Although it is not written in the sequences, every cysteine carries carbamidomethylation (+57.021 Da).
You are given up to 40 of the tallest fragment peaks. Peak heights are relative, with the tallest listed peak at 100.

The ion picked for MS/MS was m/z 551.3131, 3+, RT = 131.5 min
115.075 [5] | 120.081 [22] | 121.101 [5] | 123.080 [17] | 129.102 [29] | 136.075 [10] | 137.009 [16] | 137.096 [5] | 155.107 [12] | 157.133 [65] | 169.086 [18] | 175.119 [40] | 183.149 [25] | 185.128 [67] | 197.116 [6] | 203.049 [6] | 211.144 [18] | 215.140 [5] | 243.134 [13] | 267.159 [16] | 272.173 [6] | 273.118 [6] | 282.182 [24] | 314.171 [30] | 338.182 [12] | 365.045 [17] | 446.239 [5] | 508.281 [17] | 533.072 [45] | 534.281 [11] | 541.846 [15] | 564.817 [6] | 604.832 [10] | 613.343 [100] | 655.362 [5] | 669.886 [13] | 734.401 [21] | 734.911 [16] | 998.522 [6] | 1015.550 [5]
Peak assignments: 175.119 = y1, 272.173 = y2, 1015.550 = y9, 564.817 = y10++, 613.343 = y11++, 669.886 = y12++, 734.401 = y13++, 185.128 = b2, 314.171 = b3, 655.362 = y5-NH3, 998.522 = y9-NH3, 604.832 = y11-NH3++, 157.133 = a2, 183.149 = LP-CO internal, 211.144 = LP internal, 215.140 = LE-CO internal, 243.134 = LE internal, 273.118 = ANS internal, 282.182 = PLA internal, 120.081 = immonium F
Best hit: ALELPLAANSFPRPR, very strong, 99%
Elemental formula: C75H122N22O20; Calculated mass: 1650.9206 Da; Precursor error: -1.9 ppm; Share of listed intensity explained: 63%; Bond coverage: 7 of 14

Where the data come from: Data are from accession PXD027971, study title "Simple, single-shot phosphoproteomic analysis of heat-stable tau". The study covers Macaca mulatta and Rattus norvegicus. Enzyme used for proteolysis: trypsin. Run on Q Exactive.